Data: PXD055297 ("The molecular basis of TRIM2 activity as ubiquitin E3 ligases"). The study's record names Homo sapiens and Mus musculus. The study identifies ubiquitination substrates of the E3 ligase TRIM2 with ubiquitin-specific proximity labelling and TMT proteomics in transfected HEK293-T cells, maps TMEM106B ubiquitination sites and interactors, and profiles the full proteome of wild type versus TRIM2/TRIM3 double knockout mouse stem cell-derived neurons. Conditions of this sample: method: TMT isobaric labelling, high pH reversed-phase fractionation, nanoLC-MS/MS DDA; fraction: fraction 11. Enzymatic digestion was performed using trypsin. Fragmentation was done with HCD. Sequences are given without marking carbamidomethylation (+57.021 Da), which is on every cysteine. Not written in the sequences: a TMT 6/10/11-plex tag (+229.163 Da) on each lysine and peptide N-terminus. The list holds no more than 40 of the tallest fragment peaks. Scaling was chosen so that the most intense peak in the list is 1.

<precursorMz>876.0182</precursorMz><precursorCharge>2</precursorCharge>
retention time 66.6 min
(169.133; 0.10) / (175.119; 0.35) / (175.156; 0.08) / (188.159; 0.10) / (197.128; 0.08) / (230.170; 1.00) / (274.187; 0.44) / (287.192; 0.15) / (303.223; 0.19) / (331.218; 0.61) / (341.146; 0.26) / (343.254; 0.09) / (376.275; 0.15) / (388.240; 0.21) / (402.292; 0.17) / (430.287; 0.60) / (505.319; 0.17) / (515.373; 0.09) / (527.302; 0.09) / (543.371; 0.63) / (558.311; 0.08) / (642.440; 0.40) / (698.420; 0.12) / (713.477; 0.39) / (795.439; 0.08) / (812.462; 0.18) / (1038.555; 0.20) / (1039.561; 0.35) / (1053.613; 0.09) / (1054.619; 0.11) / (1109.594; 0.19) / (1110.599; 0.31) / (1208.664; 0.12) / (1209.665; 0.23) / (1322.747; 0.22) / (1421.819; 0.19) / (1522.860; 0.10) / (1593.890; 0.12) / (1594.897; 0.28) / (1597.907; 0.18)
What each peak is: y1 (175.119) | y2 (274.187) | y6 (698.420) | y7 (812.462) | y9 (1038.555) | y10 (1109.594) | y11 (1208.664) | b1 (331.218) | b2 (430.287) | b3 (543.371) | b4 (642.440) | b5 (713.477) | b8 (1053.613) | y7-NH3 (795.439) | a1 (303.223) | a2 (402.292) | a3 (515.373) | int. PV-CO (169.133) | int. PV (197.128) | int. PEN (341.146) | intact tag (230.170) | b8 iso1 (1054.619)
Potential peptides:
* TVLVAPENPVVEVR: confident, 99%
Mods: only the fixed ones; Formula: C76[13C]4H136N19[15N]O23; Monoisotopic mass: 1750.0192 Da; Bonds covered: 9 of 13; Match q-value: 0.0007; Precursor neutral mass: 1750.022 Da; Specificity: one end was not made by the enzyme; Residues the ladder does not order: P6-E7, P9-E12